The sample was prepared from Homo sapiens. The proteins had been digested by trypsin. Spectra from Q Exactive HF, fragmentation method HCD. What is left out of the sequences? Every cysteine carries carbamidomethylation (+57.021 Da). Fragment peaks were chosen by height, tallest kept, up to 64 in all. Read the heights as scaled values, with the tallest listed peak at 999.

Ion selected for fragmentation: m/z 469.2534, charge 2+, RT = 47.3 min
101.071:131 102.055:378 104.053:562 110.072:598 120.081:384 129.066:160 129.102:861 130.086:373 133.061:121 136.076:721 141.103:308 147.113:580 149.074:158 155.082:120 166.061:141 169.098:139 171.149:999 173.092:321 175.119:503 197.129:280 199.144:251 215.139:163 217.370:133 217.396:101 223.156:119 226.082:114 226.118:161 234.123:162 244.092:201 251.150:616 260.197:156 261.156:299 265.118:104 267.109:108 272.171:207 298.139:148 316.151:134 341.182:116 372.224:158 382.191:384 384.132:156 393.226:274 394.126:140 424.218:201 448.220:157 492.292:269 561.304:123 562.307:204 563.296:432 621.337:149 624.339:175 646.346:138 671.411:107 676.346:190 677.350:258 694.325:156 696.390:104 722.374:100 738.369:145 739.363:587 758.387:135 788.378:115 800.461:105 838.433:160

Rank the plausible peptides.
1. VVDSLYNK, probability 0.99

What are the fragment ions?
y1-18 (129.102) | y1-17 (130.086) | Imm-Y (136.076) | y1 (147.113) | a2 (171.149) | b2 (199.144) | y2 (261.156) | internal DSL-18 (298.139) | internal DSL (316.151) | y3 (424.218) | y5 (624.339) | b6 (677.350) | y6 (739.363) | y7 (838.433)

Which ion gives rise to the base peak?
mz=171.149; ion=a2; description=the first 2 residues (VV), charge 1+, minus CO

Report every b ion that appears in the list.
b2 and b6.